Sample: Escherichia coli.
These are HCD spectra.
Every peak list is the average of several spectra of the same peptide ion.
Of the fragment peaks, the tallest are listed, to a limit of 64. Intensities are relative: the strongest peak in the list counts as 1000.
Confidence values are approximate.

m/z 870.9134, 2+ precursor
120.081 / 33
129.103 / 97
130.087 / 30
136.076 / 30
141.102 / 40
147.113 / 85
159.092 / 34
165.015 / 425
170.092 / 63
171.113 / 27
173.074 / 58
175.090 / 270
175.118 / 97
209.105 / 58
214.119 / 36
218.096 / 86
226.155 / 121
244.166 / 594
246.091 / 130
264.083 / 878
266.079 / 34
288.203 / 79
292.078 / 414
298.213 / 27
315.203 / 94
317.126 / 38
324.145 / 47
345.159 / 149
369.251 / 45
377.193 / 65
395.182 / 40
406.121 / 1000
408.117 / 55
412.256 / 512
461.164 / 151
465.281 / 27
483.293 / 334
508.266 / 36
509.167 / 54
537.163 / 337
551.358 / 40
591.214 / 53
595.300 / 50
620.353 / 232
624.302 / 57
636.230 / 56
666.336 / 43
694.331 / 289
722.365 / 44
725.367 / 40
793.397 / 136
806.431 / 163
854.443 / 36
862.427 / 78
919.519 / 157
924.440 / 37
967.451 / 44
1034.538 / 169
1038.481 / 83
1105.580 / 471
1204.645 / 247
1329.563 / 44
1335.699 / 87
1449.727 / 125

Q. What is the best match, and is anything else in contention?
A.
1) C(+57.02)V(+31.99)NMVADLWHAPAPK - 0.99

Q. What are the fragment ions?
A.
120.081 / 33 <n/a>
129.103 / 97 <y1-H2O>
130.087 / 30 <y1-NH3>
136.076 / 30 <n/a>
141.102 / 40 <n/a>
147.113 / 85 <y1>
159.092 / 34 <imm(W)>
165.015 / 425 <n/a>
170.092 / 63 <n/a>
171.113 / 27 <int VA>
173.074 / 58 <n/a>
175.090 / 270 <n/a>
175.118 / 97 <n/a>
209.105 / 58 <int HA>
214.119 / 36 <n/a>
218.096 / 86 <int NM-CO>
226.155 / 121 <y2-H2O>
244.166 / 594 <y2>
246.091 / 130 <int NM>
264.083 / 878 <n/a>
266.079 / 34 <n/a>
288.203 / 79 <n/a>
292.078 / 414 <n/a>
298.213 / 27 <n/a>
315.203 / 94 <y3>
317.126 / 38 <n/a>
324.145 / 47 <int WH>
345.159 / 149 <int NMV>
369.251 / 45 <n/a>
377.193 / 65 <int HAPA>
395.182 / 40 <int WHA>
406.121 / 1000 <n/a>
408.117 / 55 <n/a>
412.256 / 512 <y4>
461.164 / 151 <n/a>
465.281 / 27 <n/a>
483.293 / 334 <y5>
508.266 / 36 <int LWHA>
509.167 / 54 <n/a>
537.163 / 337 <n/a>
551.358 / 40 <n/a>
591.214 / 53 <n/a>
595.300 / 50 <n/a>
620.353 / 232 <y6>
624.302 / 57 <n/a>
636.230 / 56 <n/a>
666.336 / 43 <n/a>
694.331 / 289 <n/a>
722.365 / 44 <n/a>
725.367 / 40 <y13 2+>
793.397 / 136 <n/a>
806.431 / 163 <y7>
854.443 / 36 <n/a>
862.427 / 78 <n/a>
919.519 / 157 <y8>
924.440 / 37 <n/a>
967.451 / 44 <n/a>
1034.538 / 169 <y9>
1038.481 / 83 <n/a>
1105.580 / 471 <y10>
1204.645 / 247 <y11>
1329.563 / 44 <b11>
1335.699 / 87 <y12>
1449.727 / 125 <y13>